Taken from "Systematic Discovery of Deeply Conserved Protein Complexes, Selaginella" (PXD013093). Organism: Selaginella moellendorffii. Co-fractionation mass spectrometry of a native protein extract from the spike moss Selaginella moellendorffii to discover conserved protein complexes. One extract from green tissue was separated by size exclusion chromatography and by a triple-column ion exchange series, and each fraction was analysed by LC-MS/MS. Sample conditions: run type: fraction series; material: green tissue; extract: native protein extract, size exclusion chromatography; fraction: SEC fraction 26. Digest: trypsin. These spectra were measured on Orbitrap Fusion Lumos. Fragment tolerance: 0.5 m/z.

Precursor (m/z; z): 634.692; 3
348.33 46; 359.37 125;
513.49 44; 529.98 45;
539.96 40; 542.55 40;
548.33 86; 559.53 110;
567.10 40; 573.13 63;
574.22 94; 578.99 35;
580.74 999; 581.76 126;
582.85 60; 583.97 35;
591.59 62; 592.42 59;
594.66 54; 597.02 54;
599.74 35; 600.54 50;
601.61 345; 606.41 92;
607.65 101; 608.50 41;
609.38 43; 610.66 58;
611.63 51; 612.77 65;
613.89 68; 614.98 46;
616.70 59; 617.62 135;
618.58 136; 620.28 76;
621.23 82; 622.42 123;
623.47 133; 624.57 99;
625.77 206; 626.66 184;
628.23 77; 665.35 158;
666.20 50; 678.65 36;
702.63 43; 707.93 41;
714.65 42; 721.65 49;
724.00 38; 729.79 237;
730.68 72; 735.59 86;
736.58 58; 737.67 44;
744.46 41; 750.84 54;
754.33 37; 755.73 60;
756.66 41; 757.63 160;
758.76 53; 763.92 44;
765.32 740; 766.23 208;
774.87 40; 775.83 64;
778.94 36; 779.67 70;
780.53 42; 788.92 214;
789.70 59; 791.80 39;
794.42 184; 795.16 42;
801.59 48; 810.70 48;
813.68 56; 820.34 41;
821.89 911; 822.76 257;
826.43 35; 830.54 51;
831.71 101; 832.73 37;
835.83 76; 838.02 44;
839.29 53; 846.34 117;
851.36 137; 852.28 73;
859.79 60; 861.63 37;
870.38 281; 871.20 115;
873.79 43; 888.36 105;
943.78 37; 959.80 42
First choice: YPIAEGQALKEELTIVK
How sure: 99%
Elemental formula: C87H144N20O27
Explained intensity: 33%
Cleavages seen: 7 of 16
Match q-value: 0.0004
Neutral mass: 1901.054 Da
Marked peaks: 580.74 (y16^3) | 821.89 (y15^2) | 765.32 (y14^2) | 729.79 (y13^2) | 665.35 (b12^2 or y12^2) | 359.37 (y3) | 831.71 (y7) | 574.22 (b5) | 548.33 (y15^3) | 832.73 (y7+i)